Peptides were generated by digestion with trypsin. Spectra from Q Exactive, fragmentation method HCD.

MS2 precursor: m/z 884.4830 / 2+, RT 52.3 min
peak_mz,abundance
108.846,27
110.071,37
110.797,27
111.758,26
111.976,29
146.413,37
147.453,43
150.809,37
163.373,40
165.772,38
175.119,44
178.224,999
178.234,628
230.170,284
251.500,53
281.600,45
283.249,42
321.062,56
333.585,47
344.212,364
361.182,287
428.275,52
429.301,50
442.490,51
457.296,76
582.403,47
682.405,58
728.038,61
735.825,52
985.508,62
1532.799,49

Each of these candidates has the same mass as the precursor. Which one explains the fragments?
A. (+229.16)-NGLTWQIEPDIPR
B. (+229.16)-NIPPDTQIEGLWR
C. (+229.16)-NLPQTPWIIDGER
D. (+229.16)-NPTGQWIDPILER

(+229.16)-NLPQTPWIIDGER, labeled C. b and y ion matches: 2 for A, 3 for B, 6 for C and 2 for D.

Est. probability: 99%
Fragment annotation:
175.12,y_1
361.18,y_3
985.51,y_8
344.21,b_1
457.30,b_2
682.41,b_4
429.30,a_2
230.17,intact tag